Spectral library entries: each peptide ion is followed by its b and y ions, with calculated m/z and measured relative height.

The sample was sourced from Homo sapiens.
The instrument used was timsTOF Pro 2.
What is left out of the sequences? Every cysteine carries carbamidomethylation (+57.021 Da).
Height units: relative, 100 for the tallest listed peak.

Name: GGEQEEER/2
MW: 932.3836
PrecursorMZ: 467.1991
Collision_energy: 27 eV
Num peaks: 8
244.093 33 b3
304.162 75 y2
433.204 8 y3
501.194 37 b5
562.247 100 y4
630.237 16 b6
690.305 60 y5
819.348 7 y6

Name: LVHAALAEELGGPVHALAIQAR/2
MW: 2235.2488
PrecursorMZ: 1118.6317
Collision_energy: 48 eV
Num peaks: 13
350.219 72 b3
421.256 100 b4
492.293 92 b5
558.336 77 y5
605.377 43 b6
671.420 70 y6
676.414 91 b7
742.457 89 y7
805.457 47 b8
879.516 94 y8
934.499 19 b9
1047.583 19 b10
1189.680 68 y12

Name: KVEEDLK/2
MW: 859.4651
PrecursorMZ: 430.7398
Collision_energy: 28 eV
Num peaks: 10
228.171 19 b2
260.197 63 y2
357.213 29 b3
375.224 36 y3
486.256 20 b4
504.266 70 y4
601.283 67 b5
633.309 100 y5
714.367 17 b6
732.377 71 y6

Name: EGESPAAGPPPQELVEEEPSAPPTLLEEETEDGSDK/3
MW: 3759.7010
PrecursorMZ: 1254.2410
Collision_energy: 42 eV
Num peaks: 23
316.114 34 b3
403.146 37 b4
406.193 29 y4
521.220 8 y5
571.236 42 b6
626.265 21 y11^2
642.273 24 b7
650.263 19 y6
699.294 42 b8
751.310 17 y7
796.347 12 b9
830.383 100 y15^2
865.902 21 y16^2
893.400 50 b10
957.944 56 y18^2
1009.396 28 y9
1022.466 33 y19^2
1086.987 22 y20^2
1138.438 8 y10
1151.508 18 y21^2
1201.042 37 y22^2
1360.638 18 b14
1659.760 8 y15

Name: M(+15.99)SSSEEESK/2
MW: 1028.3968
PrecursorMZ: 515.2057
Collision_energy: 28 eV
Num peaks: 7
235.075 100 b2
363.187 39 y3
492.230 32 y4
621.273 60 y5
708.305 24 y6
795.337 11 y7
882.369 33 y8

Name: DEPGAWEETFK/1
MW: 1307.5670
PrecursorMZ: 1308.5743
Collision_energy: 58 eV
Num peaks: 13
294.181 70 y2
395.229 36 y3
470.188 81 b5
524.271 92 y4
653.314 73 y5
656.267 41 b6
785.310 43 b7
839.393 22 y6
914.353 51 b8
1015.400 62 b9
1064.505 54 y9
1162.469 38 b10
1193.547 100 y10

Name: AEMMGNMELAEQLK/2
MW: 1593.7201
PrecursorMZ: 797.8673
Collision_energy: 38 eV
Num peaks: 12
260.197 41 y2
332.127 14 b3
388.255 100 y3
517.298 37 y4
634.232 16 b6
701.419 14 y6
765.273 51 b7
830.462 79 y7
894.315 37 b8
961.502 33 y8
1132.567 29 y10
1263.607 14 y11

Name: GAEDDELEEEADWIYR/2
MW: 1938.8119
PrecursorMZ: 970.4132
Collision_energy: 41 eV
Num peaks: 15
258.108 28 b3
338.182 13 y2
451.266 100 y3
488.162 72 b5
617.205 54 b6
637.346 52 y4
730.289 61 b7
752.373 58 y5
823.410 27 y6
859.332 56 b8
952.452 35 y7
988.374 34 b9
1081.495 28 y8
1188.454 27 b11
1210.537 28 y9

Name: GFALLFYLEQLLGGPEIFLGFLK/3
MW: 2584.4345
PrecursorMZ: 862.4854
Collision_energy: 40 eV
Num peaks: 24
205.097 46 b2
260.197 30 y2
276.134 100 b3
389.218 79 b4
407.265 48 y3
464.287 79 y4
502.302 12 b5
532.313 61 y9^2
560.824 60 y10^2
577.371 32 y5
589.334 62 y11^2
645.876 77 y12^2
649.371 13 b6
724.439 41 y6
812.434 12 b7
830.969 49 y15^2
837.523 28 y7
925.518 32 b8
966.566 17 y8
1042.577 28 y18^2
1054.561 12 b9
1063.619 49 y9
1120.640 28 y10
1177.662 32 y11